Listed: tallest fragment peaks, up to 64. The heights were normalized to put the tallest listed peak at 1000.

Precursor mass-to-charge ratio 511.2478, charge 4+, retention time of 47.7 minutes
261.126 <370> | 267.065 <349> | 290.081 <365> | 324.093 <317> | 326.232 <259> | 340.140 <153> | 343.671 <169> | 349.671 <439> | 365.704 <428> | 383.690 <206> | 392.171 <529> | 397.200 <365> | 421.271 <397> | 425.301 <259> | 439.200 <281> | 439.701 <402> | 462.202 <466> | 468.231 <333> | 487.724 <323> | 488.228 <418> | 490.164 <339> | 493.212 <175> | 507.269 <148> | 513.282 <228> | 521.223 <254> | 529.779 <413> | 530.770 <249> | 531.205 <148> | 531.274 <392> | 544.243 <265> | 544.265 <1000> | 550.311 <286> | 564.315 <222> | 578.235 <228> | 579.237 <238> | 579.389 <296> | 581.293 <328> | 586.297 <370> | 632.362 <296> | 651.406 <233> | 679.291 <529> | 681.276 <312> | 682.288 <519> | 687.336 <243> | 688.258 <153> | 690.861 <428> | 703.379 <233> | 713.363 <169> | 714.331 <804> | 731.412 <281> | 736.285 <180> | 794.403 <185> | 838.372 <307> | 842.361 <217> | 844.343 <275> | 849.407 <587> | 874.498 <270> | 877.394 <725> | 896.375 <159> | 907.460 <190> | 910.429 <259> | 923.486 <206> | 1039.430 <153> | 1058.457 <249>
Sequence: SRFEGHYPILYTGEC[Carbamidomethyl]GR
Match probability: 99%
Chemical formula: C90H132N26O27S
Protein match: Glycine dehydrogenase (decarboxylating) (gcvP, A5FMT0)
Taxon: Flavobacterium johnsoniae
Precursor neutral mass: 2040.962 Da
Residues whose order the peaks leave open: S1-H6, C15-R17
Fragment matches:
| m/z | ion |
|---|---|
| 340.140 | y6^2 |
| 392.171 | y3 |
| 439.200 | b7^2 |
| 487.724 | b8^2 |
| 521.223 | y4 |
| 544.265 | b9^2 |
| 578.235 | y5 |
| 679.291 | y6 |
| 714.331 | b6 |
| 842.361 | y7 |
| 877.394 | b7 |

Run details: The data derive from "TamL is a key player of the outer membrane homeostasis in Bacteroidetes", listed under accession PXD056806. Material from Flavobacterium johnsoniae was analysed. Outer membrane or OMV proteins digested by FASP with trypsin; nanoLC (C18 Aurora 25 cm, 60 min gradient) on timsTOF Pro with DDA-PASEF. Recorded for this sample: medium: CYE medium. The peptides result from digestion with trypsin. MS/MS acquired on timsTOF Pro.